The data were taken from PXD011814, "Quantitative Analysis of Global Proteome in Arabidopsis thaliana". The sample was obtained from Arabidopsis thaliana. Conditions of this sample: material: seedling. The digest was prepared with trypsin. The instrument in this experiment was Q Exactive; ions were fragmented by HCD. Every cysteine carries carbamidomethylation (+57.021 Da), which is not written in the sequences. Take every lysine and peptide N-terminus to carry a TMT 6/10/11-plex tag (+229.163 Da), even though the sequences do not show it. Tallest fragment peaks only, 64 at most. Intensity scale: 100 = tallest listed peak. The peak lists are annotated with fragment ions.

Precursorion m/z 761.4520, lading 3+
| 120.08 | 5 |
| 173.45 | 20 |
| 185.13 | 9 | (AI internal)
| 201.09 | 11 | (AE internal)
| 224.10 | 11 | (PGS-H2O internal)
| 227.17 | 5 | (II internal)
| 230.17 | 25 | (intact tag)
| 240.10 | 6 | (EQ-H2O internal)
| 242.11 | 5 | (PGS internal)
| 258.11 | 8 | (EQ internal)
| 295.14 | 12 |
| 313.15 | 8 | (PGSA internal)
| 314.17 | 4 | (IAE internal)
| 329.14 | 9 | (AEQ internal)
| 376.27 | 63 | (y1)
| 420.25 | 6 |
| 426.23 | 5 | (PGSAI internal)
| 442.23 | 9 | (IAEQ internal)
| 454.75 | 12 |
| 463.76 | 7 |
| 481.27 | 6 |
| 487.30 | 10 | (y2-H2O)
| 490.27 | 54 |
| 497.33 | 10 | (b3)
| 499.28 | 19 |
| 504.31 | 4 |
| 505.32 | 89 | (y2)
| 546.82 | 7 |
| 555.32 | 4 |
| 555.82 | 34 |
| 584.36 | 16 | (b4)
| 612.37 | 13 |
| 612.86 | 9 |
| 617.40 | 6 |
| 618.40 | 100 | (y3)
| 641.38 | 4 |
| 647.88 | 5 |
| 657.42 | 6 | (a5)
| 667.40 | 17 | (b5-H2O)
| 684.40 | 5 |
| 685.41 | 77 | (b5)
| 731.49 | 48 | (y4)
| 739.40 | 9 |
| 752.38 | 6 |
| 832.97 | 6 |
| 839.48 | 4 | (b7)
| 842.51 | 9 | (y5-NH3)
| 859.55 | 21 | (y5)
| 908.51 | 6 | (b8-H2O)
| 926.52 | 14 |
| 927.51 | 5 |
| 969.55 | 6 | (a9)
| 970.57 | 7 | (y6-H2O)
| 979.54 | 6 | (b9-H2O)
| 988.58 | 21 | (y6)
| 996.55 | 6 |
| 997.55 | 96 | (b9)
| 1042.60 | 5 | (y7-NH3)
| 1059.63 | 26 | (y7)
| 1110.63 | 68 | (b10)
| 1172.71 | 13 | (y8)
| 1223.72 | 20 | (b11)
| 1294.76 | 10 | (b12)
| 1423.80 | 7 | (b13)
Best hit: GPLSTPGSAIIAEQLIEK
Match confidence: firm
Could also be: n/a
Formula: C97[13C]8H178N22[15N]2O31; Theoretical neutral mass: 2281.3299 Da; Cleavages seen: 13 of 17; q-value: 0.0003; Protein's organism: Arabidopsis thaliana; Precursor neutral mass: 2281.334 Da; Residues whose order the peaks leave open: G1-L3, P6-G7, S8-A9